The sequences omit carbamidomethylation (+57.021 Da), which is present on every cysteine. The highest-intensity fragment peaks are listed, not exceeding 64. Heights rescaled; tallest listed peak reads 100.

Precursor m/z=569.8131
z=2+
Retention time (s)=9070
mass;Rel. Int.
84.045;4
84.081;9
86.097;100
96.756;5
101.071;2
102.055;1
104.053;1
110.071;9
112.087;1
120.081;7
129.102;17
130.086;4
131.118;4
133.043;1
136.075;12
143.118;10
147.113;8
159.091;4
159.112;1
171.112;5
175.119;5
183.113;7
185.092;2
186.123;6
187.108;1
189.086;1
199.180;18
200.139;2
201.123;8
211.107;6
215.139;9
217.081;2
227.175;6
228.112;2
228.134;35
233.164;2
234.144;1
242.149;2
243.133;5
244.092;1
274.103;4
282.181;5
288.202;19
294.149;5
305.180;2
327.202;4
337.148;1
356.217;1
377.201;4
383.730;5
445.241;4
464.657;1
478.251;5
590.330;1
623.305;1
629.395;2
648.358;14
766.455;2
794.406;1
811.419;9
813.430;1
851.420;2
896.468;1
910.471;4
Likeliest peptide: TDGVHIIDLR (99%)
Mods: none
Elemental formula: C49H83N15O16
Theoretical neutral mass: 1137.6142 Da
Error: -2.3 ppm
Cleavages seen: 7 of 9
Protein match: Small ribosomal subunit protein uS2 (TRIADDRAFT_49917, B3RPX6)
Measured neutral mass: 1137.612 Da
Labelled peaks: 175.12 y1, 288.20 y2, 629.40 y5, 766.46 y6, 383.73 y6++, 217.08 b2, 274.10 b3, 623.31 b6, 851.42 b8, 189.09 a2, 86.10 immonium L/I, 110.07 immonium H, 112.09 immonium R-NH3

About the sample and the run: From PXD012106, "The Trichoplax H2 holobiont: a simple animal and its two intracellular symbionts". The biological material was derived from Trichoplax sp. H2. Sample details: material: whole animals. The enzyme used for digestion was trypsin. Fragmentation by HCD; spectra measured on Q Exactive.